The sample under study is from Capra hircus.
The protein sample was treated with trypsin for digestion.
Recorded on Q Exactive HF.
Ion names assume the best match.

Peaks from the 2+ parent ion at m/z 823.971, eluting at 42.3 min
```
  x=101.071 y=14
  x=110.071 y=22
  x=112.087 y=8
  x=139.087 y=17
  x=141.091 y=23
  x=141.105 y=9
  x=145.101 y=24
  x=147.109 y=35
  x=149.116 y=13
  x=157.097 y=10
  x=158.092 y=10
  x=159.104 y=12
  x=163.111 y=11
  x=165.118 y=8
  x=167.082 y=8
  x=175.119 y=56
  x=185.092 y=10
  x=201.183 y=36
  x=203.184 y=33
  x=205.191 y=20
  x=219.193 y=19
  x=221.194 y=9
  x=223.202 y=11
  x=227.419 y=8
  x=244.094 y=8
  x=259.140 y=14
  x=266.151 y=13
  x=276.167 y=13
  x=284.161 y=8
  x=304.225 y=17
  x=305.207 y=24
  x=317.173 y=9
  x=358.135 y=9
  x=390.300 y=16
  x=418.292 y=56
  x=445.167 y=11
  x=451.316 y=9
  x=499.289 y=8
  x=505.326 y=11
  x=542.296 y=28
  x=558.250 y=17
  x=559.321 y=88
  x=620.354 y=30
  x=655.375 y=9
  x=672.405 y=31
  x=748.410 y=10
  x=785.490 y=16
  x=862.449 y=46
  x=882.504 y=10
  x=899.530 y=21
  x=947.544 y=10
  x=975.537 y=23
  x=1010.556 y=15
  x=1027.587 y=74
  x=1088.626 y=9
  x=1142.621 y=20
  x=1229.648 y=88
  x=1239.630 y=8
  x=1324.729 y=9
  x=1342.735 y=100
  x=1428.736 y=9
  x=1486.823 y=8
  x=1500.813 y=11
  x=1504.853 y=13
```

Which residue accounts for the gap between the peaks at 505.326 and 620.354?
The distance between the peaks is 115.028, which fits the residue mass of aspartate (D), 115.027.

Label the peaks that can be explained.
101.071: Q immonium
112.087: R-17 immonium
157.097: int(PS-28)
158.092: y1-17
167.082: int(PS-18)
175.119: y1
185.092: int(PS)
244.094: int(DQ)
259.140: y2-17
266.151: int(PSV-18)
276.167: y2
284.161: int(PSV)
358.135: int(DQN)
390.300: a1
418.292: b1
445.167: int(SDQN)
505.326: b2
542.296: y5-17
559.321: y5
620.354: b3
655.375: y6-17
672.405: y6
748.410: b4
785.490: y7
862.449: b5
882.504: y8-17
899.530: y8
947.544: a6
975.537: b6
1010.556: y9-17
1027.587: y9
1088.626: b7
1142.621: y10
1229.648: y11

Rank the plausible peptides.
(itraq8)-ISDQNIIPSVTR
Estimated confidence: 99%

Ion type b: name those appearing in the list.
b1, b2, b3, b4, b5, b6 and b7.

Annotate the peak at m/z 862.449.
The signal at m/z 862.449 corresponds to b5, namely the first 5 residues (ISDQN), charge 1+.

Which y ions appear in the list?
y1, y2, y5, y6, y7, y8, y9, y10 and y11.